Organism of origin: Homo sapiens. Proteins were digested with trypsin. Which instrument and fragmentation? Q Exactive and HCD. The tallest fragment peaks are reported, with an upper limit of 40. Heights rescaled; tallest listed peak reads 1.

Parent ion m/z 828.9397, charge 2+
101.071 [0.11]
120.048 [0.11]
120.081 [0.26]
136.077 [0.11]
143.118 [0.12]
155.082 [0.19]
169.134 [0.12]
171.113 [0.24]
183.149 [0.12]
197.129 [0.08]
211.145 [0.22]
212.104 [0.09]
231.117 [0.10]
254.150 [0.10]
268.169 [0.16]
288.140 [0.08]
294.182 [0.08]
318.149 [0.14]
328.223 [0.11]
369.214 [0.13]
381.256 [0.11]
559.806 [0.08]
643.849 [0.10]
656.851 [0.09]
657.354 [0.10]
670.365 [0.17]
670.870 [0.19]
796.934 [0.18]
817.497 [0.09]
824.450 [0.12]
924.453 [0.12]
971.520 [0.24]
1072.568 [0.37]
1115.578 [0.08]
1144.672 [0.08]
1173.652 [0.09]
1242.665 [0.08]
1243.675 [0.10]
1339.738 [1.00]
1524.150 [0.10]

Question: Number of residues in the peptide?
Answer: Residue count: 15.

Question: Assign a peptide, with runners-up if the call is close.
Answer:
  GLM[+15.9949]PGLTFSNELISR[+6.0201] (prob. 99%)

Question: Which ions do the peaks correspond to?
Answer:
ion	m/z
y12	1339.74
y9	1072.57
immonium F	120.08
b2	171.11
y8	971.52
int(PG)	155.08
y12^2 13C	670.87
p-CH4SO^2	796.93
y12^2	670.37
y2	268.17
b3	318.15
int(PGLT)	369.21
y7	824.45
a2	143.12
y3	381.26
y11 13C	1243.68
b3-CH4SO	254.15
y11	1242.67

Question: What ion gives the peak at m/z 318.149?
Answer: m/z 318.149: b3, the first 3 residues (GLM), charge 1+.

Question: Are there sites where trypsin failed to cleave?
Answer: Zero.

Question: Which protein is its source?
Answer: Ribonucleoside-diphosphate reductase subunit M2 B (RRM2B, Q7LG56), residues 212 to 226 (shared; other genes: 1).

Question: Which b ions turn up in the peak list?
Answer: b2 and b3.